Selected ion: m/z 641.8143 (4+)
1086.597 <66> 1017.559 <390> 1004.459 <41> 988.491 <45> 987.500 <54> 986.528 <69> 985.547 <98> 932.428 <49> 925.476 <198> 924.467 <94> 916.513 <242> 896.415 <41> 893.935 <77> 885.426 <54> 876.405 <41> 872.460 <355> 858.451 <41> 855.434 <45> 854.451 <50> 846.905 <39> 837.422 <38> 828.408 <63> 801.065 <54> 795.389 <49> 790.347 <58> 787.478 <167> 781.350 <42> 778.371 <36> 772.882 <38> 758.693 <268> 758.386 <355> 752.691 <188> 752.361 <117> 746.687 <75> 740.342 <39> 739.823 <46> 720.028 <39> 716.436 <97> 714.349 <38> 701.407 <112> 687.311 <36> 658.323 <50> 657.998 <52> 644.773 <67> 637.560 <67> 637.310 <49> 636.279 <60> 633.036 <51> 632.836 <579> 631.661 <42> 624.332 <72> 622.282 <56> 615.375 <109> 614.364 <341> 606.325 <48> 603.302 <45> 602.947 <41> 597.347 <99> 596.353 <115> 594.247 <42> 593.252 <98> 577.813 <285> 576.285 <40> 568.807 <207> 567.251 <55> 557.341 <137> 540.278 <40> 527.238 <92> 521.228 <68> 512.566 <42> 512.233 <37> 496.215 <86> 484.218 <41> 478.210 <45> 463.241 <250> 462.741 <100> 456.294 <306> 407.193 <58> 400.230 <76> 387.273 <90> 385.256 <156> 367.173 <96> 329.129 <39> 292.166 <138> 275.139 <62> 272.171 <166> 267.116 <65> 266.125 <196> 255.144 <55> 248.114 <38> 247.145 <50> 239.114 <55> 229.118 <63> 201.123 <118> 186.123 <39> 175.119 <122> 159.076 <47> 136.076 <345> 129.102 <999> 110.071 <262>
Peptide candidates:
1. YKDADGKNQFC[Propionamide]HTLNGSGTALPR (confidence 70%)
Ion assignments:
175.119 y1 +R
272.171 y2 +P
385.256 y3 +L
456.294 y4 +A
557.341 y5 +T
614.364 y6 +G
872.460 y9 +NGS
985.547 y10 +L
1086.597 y11 +T
772.882 y14 2+ +FC[Propionamide]H
893.935 y16 2+ +NQ
657.998 y18 3+ +GK
720.028 y20 3+ +AD
801.065 y22 3+ +KD
292.166 b2 +YK
407.193 b3 +D
593.252 b5 +AD
778.371 b7 +GK
739.823 b12 2+
790.347 b13 2+ +T
527.238 b13 3+
846.905 b14 2+ +L
602.947 b15 3+ +N
932.428 b16 2+ +G
1004.459 b18 2+ +SG
255.144 y2-NH3
596.353 y6-H2O
854.451 y9-H2O
855.434 y9-NH3
828.408 y15-NH3 2+
885.426 y16-NH3 2+
275.139 b2-NH3
781.350 b13-H2O 2+
637.310 parent-H2O 4+
637.560 parent-NH3 4+
110.071 imm H
136.076 imm Y

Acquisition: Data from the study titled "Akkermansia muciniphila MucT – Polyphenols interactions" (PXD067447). Material from Akkermansia muciniphila ATCC BAA-835 was analysed. The sample: strain: MucT (ATCC BAA-835); material: cells; medium: basal medium; treatment: vehicle control; time: 21 h. The enzyme used for digestion was trypsin. The instrument was Orbitrap Exploris 480, and the fragmentation method was HCD.